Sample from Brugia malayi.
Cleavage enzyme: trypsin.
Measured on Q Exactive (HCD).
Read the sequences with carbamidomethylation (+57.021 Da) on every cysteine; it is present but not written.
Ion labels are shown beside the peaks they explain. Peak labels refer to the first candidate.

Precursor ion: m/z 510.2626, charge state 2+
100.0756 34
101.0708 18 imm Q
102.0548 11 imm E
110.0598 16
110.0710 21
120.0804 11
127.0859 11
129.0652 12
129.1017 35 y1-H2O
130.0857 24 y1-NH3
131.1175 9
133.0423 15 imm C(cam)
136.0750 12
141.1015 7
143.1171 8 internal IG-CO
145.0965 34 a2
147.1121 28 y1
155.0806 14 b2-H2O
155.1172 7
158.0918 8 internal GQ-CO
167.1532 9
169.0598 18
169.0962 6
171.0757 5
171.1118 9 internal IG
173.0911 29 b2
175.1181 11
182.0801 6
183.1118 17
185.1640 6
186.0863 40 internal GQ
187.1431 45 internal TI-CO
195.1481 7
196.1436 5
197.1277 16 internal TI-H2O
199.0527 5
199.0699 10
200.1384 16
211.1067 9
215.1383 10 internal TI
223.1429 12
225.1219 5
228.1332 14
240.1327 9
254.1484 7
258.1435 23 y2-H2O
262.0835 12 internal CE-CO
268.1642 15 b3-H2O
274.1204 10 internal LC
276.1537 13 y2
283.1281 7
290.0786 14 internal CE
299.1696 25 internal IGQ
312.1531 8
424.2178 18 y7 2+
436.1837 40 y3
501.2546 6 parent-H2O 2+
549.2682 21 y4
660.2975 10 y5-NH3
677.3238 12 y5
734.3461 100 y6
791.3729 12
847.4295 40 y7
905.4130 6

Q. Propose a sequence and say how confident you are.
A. ATIGQLCEK
Est. probability: 99%
Competing matches: none

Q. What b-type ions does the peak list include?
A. b2.

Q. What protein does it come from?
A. Clathrin heavy chain (bma-chc-1, A0A0H5SLM6), residues 613 to 621.